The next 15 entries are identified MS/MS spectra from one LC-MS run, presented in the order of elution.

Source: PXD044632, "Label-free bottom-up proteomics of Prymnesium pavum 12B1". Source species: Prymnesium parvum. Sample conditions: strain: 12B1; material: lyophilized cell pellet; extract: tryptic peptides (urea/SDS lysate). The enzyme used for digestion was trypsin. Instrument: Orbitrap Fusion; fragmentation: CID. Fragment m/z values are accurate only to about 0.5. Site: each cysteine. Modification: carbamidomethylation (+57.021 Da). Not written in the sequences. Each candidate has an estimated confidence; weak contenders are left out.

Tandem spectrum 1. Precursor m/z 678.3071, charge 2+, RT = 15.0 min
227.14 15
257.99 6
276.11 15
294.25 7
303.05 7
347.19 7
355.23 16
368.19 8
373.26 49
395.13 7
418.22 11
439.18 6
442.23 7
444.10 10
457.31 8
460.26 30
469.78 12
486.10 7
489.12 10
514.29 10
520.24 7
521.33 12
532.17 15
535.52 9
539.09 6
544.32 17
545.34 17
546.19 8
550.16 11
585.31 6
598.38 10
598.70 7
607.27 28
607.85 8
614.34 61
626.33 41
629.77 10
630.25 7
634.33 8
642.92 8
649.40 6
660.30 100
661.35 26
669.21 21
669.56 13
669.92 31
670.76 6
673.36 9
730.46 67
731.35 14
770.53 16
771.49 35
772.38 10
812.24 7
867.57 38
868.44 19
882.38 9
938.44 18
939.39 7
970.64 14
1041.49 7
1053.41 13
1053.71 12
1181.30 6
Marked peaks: 730.46 (y(6)); 626.33 (b(6)); 867.57 (y(7)); 607.27 (y(10)++); 669.21 (precursor-H2O++); 868.44 (y(7) isotope); 938.44 (y(8)); 544.32 (y(4)); 731.35 (y(6) isotope); 1053.71 (y(9)); 469.78 (y(8)++); 418.22 (b(4)); 489.12 (b(5)); 673.36 (y(5)); 642.92 (y(11)++); 812.24 (b(8)); 939.39 (y(8) isotope)
Candidates, best first: {"AACDAHGEQLQR": "secure, 99%"}
Error: -3.8 ppm
Share of listed intensity explained: 32%
Measured neutral mass: 1354.600 Da

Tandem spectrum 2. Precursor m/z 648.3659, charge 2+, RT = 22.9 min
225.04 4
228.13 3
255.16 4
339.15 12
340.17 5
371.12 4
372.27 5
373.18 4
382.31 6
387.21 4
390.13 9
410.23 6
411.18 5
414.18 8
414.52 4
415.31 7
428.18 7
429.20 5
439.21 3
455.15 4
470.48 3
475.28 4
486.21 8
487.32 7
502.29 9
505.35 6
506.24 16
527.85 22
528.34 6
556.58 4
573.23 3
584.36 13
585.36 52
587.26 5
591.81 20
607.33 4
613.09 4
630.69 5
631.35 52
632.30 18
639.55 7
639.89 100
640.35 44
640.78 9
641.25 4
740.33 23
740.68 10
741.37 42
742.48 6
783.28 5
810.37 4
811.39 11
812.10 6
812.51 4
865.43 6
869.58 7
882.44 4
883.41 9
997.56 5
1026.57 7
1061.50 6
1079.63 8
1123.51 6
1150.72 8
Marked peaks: 640.35 (precursor-NH3++); 740.33 (y(8)); 339.15 (b(4)-H2O); 811.39 (b(9)); 414.18 (y(4)); 428.18 (b(5)); 1061.50 (b(12)-NH3); 410.23 (b(5)-H2O); 865.43 (b(10)-NH3); 528.34 (a(6)); 225.04 (b(2)-H2O); 882.44 (b(10))
Candidates, best first: {"ELGGAKPASAPVAK": "probable, 90%"}
Error: -5.6 ppm
Share of listed intensity explained: 19%
Measured neutral mass: 1294.717 Da

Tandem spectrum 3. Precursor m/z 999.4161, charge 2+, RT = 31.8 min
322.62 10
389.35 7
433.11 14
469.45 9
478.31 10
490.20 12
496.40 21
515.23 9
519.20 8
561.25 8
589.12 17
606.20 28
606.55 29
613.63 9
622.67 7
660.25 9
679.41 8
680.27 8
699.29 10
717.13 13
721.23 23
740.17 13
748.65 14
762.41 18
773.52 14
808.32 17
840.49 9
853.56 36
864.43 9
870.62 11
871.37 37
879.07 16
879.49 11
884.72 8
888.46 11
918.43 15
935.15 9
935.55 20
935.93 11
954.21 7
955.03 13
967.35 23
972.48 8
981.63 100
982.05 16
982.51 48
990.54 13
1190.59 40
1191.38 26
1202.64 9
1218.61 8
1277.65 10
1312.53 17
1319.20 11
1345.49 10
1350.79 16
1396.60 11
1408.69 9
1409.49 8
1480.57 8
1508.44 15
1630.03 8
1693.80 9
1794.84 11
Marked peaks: 1190.59 (y(11)); 589.12 (y(6)); 808.32 (b(8)); 879.07 (y(16)++); 1508.44 (b(14)); 433.11 (y(4)); 955.03 (y(18)-H2O++); 717.13 (y(7)); 990.54 (precursor-H2O++); 490.20 (y(5)); 1794.84 (b(17)); 699.29 (y(7)-H2O); 1693.80 (b(16)); 864.43 (y(8))
Candidates, best first: {"AAVDSGM[Oxidation]CPNDM[Oxidation]QVGQTGK": "secure, 99%"}
Error: -5.6 ppm
Share of listed intensity explained: 21%
Measured neutral mass: 1996.818 Da

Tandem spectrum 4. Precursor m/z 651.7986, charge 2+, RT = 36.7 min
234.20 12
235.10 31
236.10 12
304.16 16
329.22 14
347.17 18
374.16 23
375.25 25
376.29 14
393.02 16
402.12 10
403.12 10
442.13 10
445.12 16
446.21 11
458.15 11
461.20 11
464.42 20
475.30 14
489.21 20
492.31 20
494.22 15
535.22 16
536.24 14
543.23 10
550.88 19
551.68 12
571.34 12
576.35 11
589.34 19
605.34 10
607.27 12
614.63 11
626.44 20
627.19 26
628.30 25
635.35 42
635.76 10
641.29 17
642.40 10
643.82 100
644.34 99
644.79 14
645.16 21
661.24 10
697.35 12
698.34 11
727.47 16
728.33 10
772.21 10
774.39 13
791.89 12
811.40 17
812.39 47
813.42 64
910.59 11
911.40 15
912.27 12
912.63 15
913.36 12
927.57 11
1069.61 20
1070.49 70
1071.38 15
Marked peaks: 235.10 (b(2)); 375.25 (b(4)-H2O); 1069.61 (b(11)); 492.31 (b(5)); 626.44 (y(6)); 589.34 (b(6)-NH3); 811.40 (y(8)); 304.16 (b(3)-H2O); 774.39 (b(9)-NH3); 234.20 (y(2)); 697.35 (y(7)); 910.59 (y(9))
Candidates, best first: {"YASAVNAGGYDSK": "secure, 99%"}
Error: -4.7 ppm
Share of listed intensity explained: 17%
Measured neutral mass: 1301.583 Da

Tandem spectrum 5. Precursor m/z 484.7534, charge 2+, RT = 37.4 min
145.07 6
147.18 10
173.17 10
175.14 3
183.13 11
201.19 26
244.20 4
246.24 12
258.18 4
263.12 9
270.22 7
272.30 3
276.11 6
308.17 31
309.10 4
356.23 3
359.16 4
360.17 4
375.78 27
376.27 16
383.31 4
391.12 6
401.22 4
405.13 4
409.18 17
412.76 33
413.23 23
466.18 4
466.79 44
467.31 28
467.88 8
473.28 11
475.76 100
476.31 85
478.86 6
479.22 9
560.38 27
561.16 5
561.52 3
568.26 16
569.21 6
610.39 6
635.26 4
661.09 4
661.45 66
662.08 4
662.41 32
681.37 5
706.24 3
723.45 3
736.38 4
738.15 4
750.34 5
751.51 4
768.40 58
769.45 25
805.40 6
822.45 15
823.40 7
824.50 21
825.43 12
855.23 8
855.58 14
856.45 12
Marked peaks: 475.76 (precursor-H2O++); 661.45 (y(6)); 412.76 (y(7)++); 308.17 (b(3)); 560.38 (y(5)); 824.50 (y(7)); 409.18 (b(4)); 822.45 (b(8)); 825.43 (y(7) isotope); 246.24 (y(2)); 473.28 (y(4)); 147.18 (y(1)); 823.40 (b(8) isotope); 391.12 (b(4)-H2O); 610.39 (b(6)); 805.40 (b(8)-NH3); 145.07 (b(2)); 359.16 (y(3)); 723.45 (b(7))
Candidates, best first: {"SGYTSNLVK": "secure, 99%"}
Error: -5.4 ppm
Share of listed intensity explained: 41%
Measured neutral mass: 967.492 Da

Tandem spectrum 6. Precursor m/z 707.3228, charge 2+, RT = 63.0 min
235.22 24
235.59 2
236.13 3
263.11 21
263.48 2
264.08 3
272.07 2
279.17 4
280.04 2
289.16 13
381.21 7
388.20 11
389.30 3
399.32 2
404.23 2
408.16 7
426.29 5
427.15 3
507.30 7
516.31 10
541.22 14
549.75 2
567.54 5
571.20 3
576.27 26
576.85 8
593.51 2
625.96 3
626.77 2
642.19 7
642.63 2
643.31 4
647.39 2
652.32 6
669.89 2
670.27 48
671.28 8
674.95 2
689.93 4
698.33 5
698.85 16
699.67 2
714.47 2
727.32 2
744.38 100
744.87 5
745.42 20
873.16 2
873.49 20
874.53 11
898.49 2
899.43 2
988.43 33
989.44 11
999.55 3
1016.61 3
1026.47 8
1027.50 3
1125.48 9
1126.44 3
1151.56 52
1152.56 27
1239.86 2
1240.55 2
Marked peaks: 744.38 (y(6)); 1151.56 (y(9)); 670.27 (b(5)); 988.43 (y(8)); 1152.56 (y(9) isotope); 576.27 (y(9)++); 235.22 (a(2)); 263.11 (b(2)); 873.49 (y(7)); 541.22 (b(4)); 289.16 (y(2)); 388.20 (y(3)); 989.44 (y(8) isotope); 874.53 (y(7) isotope); 516.31 (y(4)); 1125.48 (b(9)); 1026.47 (b(8)); 671.28 (b(5) isotope); 408.16 (b(3)-H2O); 642.19 (a(5)); 652.32 (b(5)-H2O); 698.33 (precursor-H2O++); 426.29 (b(3)); 1126.44 (b(9) isotope); 1027.50 (b(8) isotope); 389.30 (y(3) isotope); 625.96 (y(10)++); 727.32 (y(6)-NH3); 647.39 (y(5))
Candidates, best first: {"YVYDEPMQVNR": "secure, 99%"}
Error: -5.9 ppm
Share of listed intensity explained: 79%
Measured neutral mass: 1412.631 Da

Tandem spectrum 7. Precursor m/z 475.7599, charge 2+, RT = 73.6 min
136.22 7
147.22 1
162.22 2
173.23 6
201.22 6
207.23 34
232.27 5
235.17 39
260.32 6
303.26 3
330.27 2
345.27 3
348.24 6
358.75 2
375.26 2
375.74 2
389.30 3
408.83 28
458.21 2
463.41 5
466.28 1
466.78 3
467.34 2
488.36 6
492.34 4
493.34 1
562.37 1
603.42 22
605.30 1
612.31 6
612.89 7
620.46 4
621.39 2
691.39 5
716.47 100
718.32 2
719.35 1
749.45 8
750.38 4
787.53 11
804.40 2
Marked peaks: 716.47 (y(6)); 235.17 (b(2)); 207.23 (a(2)); 603.42 (y(5)); 787.53 (y(7)); 260.32 (y(2)); 488.36 (y(4)); 348.24 (b(3)); 691.39 (b(6)); 463.41 (b(4)); 466.78 (precursor-H2O++); 389.30 (y(3)); 358.75 (y(6)++); 330.27 (b(3)-H2O); 562.37 (b(5))
Candidates, best first: {"YALDVELK": "secure, 99%"}
Error: -7.1 ppm
Share of listed intensity explained: 69%
Measured neutral mass: 949.505 Da

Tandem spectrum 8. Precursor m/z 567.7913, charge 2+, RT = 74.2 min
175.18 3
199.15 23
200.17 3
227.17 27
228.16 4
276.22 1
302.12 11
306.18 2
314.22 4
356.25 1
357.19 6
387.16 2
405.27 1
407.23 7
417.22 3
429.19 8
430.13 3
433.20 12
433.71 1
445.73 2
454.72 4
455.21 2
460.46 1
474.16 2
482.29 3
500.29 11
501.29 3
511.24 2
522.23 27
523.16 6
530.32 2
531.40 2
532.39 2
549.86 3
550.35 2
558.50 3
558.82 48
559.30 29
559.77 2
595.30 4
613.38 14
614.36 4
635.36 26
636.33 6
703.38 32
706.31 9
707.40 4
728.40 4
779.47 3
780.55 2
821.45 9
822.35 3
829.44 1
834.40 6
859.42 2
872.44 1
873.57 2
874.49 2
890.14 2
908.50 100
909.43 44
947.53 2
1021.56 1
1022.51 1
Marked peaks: 908.50 (y(8)); 558.82 (precursor-H2O++); 909.43 (y(8) isotope); 227.17 (b(2)); 522.23 (y(4)); 635.36 (y(5)); 199.15 (a(2)); 613.38 (b(6)); 500.29 (b(5)); 821.45 (y(7)); 706.31 (y(6)); 429.19 (b(4)); 407.23 (y(3)); 523.16 (y(4) isotope); 636.33 (y(5) isotope); 314.22 (b(3)); 454.72 (y(8)++); 614.36 (b(6) isotope); 728.40 (b(7)); 595.30 (b(6)-H2O); 707.40 (y(6) isotope); 482.29 (b(5)-H2O); 175.18 (y(1)); 430.13 (b(4) isotope); 822.35 (y(7) isotope); 501.29 (b(5) isotope); 306.18 (y(2)); 511.24 (y(9)++); 829.44 (b(8))
Candidates, best first: {"LLSDAIDTMR": "secure, 99%"}
Error: -6.2 ppm
Share of listed intensity explained: 72%
Measured neutral mass: 1133.568 Da

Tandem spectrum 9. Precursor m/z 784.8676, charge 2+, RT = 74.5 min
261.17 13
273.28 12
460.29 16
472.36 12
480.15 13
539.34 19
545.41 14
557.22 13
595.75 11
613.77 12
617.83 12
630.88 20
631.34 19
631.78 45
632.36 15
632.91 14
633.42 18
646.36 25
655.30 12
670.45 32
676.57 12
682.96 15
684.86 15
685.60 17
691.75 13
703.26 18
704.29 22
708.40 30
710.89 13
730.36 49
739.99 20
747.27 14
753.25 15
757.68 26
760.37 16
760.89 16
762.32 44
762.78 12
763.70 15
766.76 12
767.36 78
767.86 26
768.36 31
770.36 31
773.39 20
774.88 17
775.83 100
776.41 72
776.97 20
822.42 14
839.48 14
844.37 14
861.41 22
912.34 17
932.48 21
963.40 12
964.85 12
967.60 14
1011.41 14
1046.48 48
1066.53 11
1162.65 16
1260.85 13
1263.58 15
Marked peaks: 775.83 (precursor-H2O++); 730.36 (y(7)-NH3); 1046.48 (y(11)); 708.40 (b(7)); 646.36 (y(6)); 861.41 (y(8)); 932.48 (y(9)); 460.29 (y(4)); 1162.65 (b(12)-H2O); 822.42 (b(8)); 747.27 (y(7)); 844.37 (y(8)-NH3); 261.17 (b(2)); 963.40 (b(10)-NH3)
Candidates, best first: {"IFFDGGANTGEAVDR": "secure, 99%"}
Error: -3.8 ppm
Share of listed intensity explained: 28%
Measured neutral mass: 1567.721 Da

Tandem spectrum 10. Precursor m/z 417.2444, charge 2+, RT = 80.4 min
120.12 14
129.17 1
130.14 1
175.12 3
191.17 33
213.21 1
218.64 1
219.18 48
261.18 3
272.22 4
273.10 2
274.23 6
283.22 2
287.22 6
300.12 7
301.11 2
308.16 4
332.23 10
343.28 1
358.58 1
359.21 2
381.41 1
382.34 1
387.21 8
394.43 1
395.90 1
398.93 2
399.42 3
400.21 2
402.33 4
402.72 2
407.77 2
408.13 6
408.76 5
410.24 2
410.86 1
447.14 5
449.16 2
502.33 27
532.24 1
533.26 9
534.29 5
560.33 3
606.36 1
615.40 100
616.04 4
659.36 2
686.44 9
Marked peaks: 615.40 (y(5)); 219.18 (b(2)); 191.17 (a(2)); 502.33 (y(4)); 332.23 (b(3)); 686.44 (y(6)); 387.21 (y(3)); 274.23 (y(2)); 447.14 (b(4)); 308.16 (y(5)++); 175.12 (y(1)); 560.33 (b(5))
Candidates, best first: {"FALDIVR": "secure, 99%"}
Error: -7.7 ppm
Share of listed intensity explained: 71%
Measured neutral mass: 832.474 Da

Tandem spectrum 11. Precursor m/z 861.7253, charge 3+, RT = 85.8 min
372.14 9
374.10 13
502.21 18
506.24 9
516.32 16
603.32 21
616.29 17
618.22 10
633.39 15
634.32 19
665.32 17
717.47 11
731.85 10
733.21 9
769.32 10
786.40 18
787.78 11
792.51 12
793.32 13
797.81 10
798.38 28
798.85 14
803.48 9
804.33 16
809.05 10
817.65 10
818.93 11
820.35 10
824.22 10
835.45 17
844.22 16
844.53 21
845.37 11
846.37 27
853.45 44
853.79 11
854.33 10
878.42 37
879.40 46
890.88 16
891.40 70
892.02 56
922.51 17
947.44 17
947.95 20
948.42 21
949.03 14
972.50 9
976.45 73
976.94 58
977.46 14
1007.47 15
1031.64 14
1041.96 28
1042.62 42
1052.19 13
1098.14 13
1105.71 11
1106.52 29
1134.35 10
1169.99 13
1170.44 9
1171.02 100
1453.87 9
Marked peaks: 976.45 (y(19)++); 891.40 (y(17)++); 853.45 (y(16)-H2O++); 1041.96 (y(20)++); 786.40 (b(7)-NH3); 502.21 (b(4)); 922.51 (y(8)); 947.44 (y(18)++); 616.29 (b(5)-NH3); 633.39 (b(5)); 374.10 (b(3)); 793.32 (y(7)); 1105.71 (y(21)++); 797.81 (y(15)++); 769.32 (y(14)++); 824.22 (y(23)+++); 506.24 (y(4)); 1170.44 (y(22)++); 972.50 (b(9)-NH3); 803.48 (b(7))
Candidates, best first: {"LMEQMGLGEGSGLTKEESEAMEAR": "probable, 90%"}
Error: -4.7 ppm
Share of listed intensity explained: 32%
Measured neutral mass: 2582.154 Da

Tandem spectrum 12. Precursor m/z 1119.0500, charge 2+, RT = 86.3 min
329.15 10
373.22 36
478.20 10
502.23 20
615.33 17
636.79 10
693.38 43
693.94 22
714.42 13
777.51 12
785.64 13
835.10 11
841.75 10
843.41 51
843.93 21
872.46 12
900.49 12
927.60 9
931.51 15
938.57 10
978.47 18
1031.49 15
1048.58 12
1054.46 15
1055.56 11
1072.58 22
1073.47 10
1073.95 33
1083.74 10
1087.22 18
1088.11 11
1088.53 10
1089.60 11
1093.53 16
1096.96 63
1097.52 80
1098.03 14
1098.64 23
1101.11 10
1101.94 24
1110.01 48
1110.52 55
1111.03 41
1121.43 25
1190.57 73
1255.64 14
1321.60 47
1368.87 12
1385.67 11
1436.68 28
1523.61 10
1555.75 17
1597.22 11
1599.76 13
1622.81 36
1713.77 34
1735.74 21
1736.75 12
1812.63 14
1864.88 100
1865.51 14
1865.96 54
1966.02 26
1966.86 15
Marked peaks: 1864.88 (b(16)); 1110.52 (precursor-H2O++); 843.41 (y(15)++); 693.38 (y(12)++); 1622.81 (b(14)); 373.22 (y(3)); 1966.02 (b(17)); 1121.43 (b(9)); 1735.74 (b(15)); 502.23 (y(4)); 615.33 (y(5)); 1093.53 (a(9)); 1966.86 (b(17) isotope); 1255.64 (y(11)-NH3); 785.64 (y(7)); 714.42 (y(6)); 1736.75 (b(15) isotope); 872.46 (y(8)); 1385.67 (y(12)); 1523.61 (b(13)); 636.79 (y(11)++)
Candidates, best first: {"VYCENGELRPFSAVIETPR": "secure, 99%"}
Error: -4.1 ppm
Share of listed intensity explained: 37%
Measured neutral mass: 2236.085 Da

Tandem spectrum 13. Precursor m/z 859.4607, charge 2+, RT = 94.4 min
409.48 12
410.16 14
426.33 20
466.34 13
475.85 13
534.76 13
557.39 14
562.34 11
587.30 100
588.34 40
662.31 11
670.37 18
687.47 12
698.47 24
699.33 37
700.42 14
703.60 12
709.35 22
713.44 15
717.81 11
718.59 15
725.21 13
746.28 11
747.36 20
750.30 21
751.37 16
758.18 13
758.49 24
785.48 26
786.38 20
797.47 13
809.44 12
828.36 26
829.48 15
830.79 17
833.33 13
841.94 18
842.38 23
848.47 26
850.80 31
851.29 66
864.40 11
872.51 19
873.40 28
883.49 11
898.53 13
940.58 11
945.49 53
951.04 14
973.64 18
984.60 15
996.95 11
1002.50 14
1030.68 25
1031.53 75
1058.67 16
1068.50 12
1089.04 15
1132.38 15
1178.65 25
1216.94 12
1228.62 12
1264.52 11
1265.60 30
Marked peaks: 850.80 (precursor-H2O++); 785.48 (y(7)); 1030.68 (y(10)); 698.47 (y(6)); 426.33 (a(5)); 872.51 (y(8)); 973.64 (y(9)); 670.37 (b(7)-H2O); 1002.50 (b(11)-H2O)
Candidates, best first: {"LGLGLSFGTSSPNAQLR": "probable, 90%"}
Error: -5.3 ppm
Share of listed intensity explained: 15%
Measured neutral mass: 1716.907 Da

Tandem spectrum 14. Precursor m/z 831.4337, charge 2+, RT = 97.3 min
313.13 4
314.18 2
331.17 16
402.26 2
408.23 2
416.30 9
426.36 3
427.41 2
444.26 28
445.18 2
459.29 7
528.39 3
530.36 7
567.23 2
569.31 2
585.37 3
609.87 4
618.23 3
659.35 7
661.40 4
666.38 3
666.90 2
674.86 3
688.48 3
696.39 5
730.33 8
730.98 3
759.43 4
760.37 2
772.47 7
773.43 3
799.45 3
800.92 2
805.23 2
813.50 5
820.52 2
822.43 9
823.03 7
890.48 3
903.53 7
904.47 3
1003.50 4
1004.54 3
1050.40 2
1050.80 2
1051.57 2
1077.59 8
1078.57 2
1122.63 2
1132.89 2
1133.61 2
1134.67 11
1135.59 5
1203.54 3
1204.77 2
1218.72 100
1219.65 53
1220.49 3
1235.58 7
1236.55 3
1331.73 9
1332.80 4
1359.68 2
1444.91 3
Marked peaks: 1218.72 (y(11)); 1219.65 (y(11) isotope); 444.26 (b(4)); 331.17 (b(3)); 1331.73 (y(12)); 822.43 (precursor-H2O++); 416.30 (a(4)); 730.33 (y(13)++); 903.53 (y(8)); 659.35 (y(6)); 459.29 (y(4)); 530.36 (y(5)); 772.47 (y(7)); 759.43 (b(7)); 313.13 (b(3)-H2O); 1332.80 (y(12) isotope); 1003.50 (b(9)); 609.87 (y(11)++); 1203.54 (b(11)); 890.48 (b(8)); 426.36 (b(4)-H2O); 666.38 (y(12)++); 904.47 (y(8) isotope); 1004.54 (b(9) isotope); 773.43 (y(7) isotope); 760.37 (b(7) isotope); 402.26 (y(3)); 1359.68 (b(13)); 445.18 (b(4) isotope)
Candidates, best first: {"TTQIPAFMLEAGVQR": "secure, 99%"}
Error: -4.7 ppm
Share of listed intensity explained: 73%
Measured neutral mass: 1660.853 Da

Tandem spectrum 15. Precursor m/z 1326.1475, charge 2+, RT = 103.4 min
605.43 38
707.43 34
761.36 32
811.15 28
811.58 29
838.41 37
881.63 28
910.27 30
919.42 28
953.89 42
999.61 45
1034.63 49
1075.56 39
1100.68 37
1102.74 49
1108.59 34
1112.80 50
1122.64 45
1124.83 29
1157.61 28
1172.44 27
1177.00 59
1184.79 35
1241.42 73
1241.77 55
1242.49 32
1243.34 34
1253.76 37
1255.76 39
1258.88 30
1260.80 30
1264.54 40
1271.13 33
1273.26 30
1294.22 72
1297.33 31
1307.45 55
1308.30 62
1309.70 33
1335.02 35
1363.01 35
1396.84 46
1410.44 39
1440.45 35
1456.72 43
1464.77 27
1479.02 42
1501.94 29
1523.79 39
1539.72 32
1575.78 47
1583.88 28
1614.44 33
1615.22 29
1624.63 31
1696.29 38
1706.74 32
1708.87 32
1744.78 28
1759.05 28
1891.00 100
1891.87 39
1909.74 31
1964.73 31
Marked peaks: 1891.00 (b(17)); 1241.42 (b(11)); 999.61 (b(9)); 1456.72 (b(13)); 1523.79 (y(14)); 1410.44 (y(13)); 1891.87 (b(17) isotope); 1108.59 (y(10)); 1309.70 (y(12)); 761.36 (y(7)); 1909.74 (y(18)); 910.27 (b(8)-H2O); 811.58 (b(7)-H2O); 1744.78 (b(16)-NH3); 881.63 (b(16)++)
Candidates, best first: {"AYHEQLSVAEITNSAFEPASM[Oxidation]LVK": "probable, 90%"}
Error: -5.4 ppm
Share of listed intensity explained: 25%
Measured neutral mass: 2650.280 Da